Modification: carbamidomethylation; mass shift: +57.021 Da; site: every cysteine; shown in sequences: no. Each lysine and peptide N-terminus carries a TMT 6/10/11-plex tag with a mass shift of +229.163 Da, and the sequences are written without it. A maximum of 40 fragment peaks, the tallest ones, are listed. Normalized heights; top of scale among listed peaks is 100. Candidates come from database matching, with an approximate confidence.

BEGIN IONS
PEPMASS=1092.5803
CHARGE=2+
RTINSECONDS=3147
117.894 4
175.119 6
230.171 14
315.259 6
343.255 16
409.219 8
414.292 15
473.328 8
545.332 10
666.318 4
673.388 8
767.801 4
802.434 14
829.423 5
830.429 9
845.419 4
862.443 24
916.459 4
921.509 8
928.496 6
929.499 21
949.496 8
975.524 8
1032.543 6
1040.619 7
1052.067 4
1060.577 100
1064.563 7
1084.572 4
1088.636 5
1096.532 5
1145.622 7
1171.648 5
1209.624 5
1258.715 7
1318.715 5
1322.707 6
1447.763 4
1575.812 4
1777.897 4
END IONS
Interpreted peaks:
y1 175.119
y3 409.219
y6 666.318
y8 862.443
y9 975.524
b1 343.255
b2 414.292
b3 545.332
b4 673.388
b5 802.434
b6 949.496
b7 1096.532
b8 1209.624
b9 1322.707
y8-17 845.419
y11-64 1171.648
y12-64 1318.715
y13-64 1447.763
y14-64 1575.812
y16-64 1777.897
b7-64 1032.543
b8-64 1145.622
b9-64 1258.715
a1 315.259
a6 921.509
prec-64^2+ 1060.577
tag ion 230.171
Interpretation: LAMQEFM[+15.9949]ILPVGAESFR
Confidence: very high, 99%
Formula: C96[13C]4H159N22[15N]O27S2
Error: +6.3 ppm
Explained intensity: 78%
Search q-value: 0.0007
From protein: Gamma-enolase (Eno2, P07323)
Protein positions: 163-179

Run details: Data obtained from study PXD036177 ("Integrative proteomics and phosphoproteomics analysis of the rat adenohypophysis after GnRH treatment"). The sample originates from Rattus norvegicus. The digesting enzyme was trypsin. Instrument: Q Exactive HF (fragmentation by HCD).